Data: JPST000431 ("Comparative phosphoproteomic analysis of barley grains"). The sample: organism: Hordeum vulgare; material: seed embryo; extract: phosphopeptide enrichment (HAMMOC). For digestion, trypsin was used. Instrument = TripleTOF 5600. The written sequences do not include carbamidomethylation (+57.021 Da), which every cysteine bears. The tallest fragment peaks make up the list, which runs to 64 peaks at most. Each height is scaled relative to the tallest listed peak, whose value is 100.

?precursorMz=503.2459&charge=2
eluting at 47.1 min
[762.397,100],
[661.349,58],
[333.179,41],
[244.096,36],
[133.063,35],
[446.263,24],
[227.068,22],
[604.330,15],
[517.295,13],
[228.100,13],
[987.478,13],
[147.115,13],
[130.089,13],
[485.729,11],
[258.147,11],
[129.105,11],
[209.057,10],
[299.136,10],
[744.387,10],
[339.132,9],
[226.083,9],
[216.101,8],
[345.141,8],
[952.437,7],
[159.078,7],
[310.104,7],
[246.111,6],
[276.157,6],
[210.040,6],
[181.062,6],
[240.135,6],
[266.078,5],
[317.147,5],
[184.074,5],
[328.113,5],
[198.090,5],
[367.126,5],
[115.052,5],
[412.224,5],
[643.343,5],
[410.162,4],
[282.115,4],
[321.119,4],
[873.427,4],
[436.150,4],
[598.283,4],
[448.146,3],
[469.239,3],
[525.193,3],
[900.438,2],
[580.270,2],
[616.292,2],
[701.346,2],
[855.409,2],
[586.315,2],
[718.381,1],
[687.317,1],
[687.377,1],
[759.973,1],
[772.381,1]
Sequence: DQTGSALGEK (confidence 0.99)
Modifications: none; Precursor error: -0.2 ppm; Intensity explained: 68%; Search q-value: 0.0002; Residues whose order the peaks leave open: D1-Q2
What each peak is:
y8	762.397
y7	661.349
y3	333.179
b2	244.096
y4	446.263
b2-NH3	227.068
y6	604.330
y5	517.295
internal TGS-H2O	228.100
y1	147.115
y1-NH3	130.089
y2-H2O	258.147
y8-H2O	744.387
b2-H2O	226.083
a2	216.101
b3	345.141
internal TG	159.078
internal TGS	246.111
y2	276.157
a3	317.147
b3-NH3	328.113
y7-H2O	643.343
y9-NH3	873.427
y6-H2O	586.315